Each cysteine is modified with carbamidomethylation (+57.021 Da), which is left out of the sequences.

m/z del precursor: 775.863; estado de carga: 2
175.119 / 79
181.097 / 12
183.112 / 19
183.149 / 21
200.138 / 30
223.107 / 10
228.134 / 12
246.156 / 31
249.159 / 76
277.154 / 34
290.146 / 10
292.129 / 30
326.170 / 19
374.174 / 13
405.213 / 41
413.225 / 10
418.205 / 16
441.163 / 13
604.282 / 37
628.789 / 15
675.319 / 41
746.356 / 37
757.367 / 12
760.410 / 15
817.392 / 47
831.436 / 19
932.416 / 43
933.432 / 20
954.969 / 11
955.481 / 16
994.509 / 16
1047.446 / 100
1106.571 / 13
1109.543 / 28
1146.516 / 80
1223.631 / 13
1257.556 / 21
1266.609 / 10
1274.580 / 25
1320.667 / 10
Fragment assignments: 175.119 y1+ | 200.138 internal QV-CO | 228.134 internal QV | 249.159 a2+ | 277.154 b2+ | 290.146 y2+ | 292.129 internal YQ | 405.213 b3+ | 418.205 y3+ | 604.282 y4+ | 628.789 y11-H2O++ | 675.319 y5+ | 746.356 y6+ | 817.392 y7+ | 932.416 y8+ | 1047.446 y9+ | 1146.516 y10+ | 1257.556 y11-NH3+ | 1274.580 y11+
Candidate sequences:
  LYQVDDAAAWQDR (almost certain)
PTMs: none; Elemental formula: C68H99N19O23; Monoisotopic mass: 1549.7161 Da; Share of listed intensity explained: 70%; Source protein: threonine-phosphate decarboxylase (cobC, Q3V7J2); Protein positions: 282-294; Protein's organism: Ruegeria pomeroyi; Neutral mass: 1549.711 Da; Order not shown by the fragments: L1-Y2

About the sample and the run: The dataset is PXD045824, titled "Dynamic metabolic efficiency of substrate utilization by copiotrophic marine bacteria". The study's record names Alteromonas macleodii and Ruegeria pomeroyi DSS-3. Sample conditions: strain: DSS-3; material: cells; medium: acetate. Proteins were cut into peptides with trypsin. The instrument was Orbitrap Fusion.